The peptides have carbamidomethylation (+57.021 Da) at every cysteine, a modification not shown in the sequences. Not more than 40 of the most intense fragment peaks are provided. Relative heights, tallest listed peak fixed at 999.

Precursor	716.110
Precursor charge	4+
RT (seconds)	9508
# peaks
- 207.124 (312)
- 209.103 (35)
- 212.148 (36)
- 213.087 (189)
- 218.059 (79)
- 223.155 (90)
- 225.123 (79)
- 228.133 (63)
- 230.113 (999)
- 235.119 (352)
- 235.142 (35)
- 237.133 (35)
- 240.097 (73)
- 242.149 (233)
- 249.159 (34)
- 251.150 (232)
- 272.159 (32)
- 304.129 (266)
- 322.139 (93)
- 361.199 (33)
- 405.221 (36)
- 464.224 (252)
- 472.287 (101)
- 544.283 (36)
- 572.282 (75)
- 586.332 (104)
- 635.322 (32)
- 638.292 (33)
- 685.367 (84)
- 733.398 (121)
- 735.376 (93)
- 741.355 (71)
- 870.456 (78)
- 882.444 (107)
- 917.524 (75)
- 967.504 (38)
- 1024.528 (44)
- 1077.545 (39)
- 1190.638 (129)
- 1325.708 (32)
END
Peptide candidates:
1. ASYIHLQGSDLRPQFHQFTAVPHPN via the M+1 peak - 45%
2. ASYIHLQGSDLRPQFHQ(+0.98)FTAVPHPN - 20%
3. ASYIHLQGSDLRPQ(+0.98)FHQFTAVPHPN - 20%
4. ASYIHLQ(+0.98)GSDLRPQFHQFTAVPHPN - 5%
Species: Homo sapiens
Ion assignments (top candidate):
internal PH-CO 207.12
y2-NH3 213.09
internal IH-CO 223.16
y2 230.11
internal PH 235.12
internal LQ 242.15
internal IH 251.15
internal TAV 272.16
b3-H2O 304.13
b3 322.14
internal AVPH 405.22
y4 464.22
a5 544.28
b5 572.28
y16+++ 635.32
b6 685.37
y7 735.38
y8 882.44

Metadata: Source organism: Homo sapiens. Conditions of this sample: method: SILAC spike-in standard, Q Exactive LC-MS/MS. The technique used to fragment the peptides was HCD.